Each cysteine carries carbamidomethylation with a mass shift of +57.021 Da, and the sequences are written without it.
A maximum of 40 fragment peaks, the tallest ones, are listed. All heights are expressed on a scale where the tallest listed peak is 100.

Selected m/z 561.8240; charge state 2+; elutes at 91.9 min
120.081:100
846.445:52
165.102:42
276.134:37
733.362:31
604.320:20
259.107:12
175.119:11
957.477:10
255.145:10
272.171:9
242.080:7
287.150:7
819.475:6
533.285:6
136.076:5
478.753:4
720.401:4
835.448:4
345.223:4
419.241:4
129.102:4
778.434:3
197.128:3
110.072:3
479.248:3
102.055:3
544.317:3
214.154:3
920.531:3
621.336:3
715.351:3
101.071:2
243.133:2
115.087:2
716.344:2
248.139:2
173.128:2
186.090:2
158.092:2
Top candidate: FRVVFEGLR
Estimated probability: 99%
PTMs: none; Chemical formula: C53H83N15O12; Precursor mass error: -1.0 ppm; Explained intensity: 38%; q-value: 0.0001
Ions assigned:
102.055	immonium E
120.081	immonium F
158.092	y1-NH3
175.119	y1
287.150	b2-NH3
345.223	y3
604.320	y5-NH3
621.336	y5
720.401	y6
778.434	b6
819.475	y7
835.448	b7

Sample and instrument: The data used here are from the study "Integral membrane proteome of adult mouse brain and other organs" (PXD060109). The specimen is from Mus musculus. The digesting enzyme was trypsin.